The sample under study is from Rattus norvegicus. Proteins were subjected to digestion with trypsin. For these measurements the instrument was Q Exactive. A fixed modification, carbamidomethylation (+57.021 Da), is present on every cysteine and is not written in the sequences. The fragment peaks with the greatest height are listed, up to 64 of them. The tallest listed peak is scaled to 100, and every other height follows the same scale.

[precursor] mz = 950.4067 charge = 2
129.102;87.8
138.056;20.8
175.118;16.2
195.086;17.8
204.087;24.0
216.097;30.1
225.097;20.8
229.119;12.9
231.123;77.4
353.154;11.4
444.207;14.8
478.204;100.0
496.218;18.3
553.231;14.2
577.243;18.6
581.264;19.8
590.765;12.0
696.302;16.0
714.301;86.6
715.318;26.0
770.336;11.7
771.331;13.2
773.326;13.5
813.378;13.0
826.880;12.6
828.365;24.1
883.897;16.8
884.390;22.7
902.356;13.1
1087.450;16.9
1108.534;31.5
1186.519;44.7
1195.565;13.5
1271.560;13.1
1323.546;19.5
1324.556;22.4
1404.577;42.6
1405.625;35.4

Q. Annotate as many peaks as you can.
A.
- int. HG, 195.086
- int. SGA, 216.097
- int. HS, 225.097
- int. LD, 229.119
- int. HSGA, 353.154
- b4-H2O, 478.204
- b4, 496.218
- b5, 553.231
- y6, 577.243
- y7-H2O, 696.302
- y7, 714.301
- y15++, 771.331
- b7, 773.326
- y8, 813.378
- y16-NH3++, 826.880
- b17++, 883.897
- y17-NH3++, 884.390
- b8, 902.356
- b10, 1087.450
- b11, 1186.519
- b12, 1323.546
- b12 13C, 1324.556
- y14, 1404.577

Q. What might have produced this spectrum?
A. DDKHGGYENAVHSGALDD (very high)

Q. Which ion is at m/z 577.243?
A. m/z 577.243 is due to y6, that is, the last 6 residues (SGALDD), charge 1+.

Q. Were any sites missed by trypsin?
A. 1, on the C-terminal side of K3.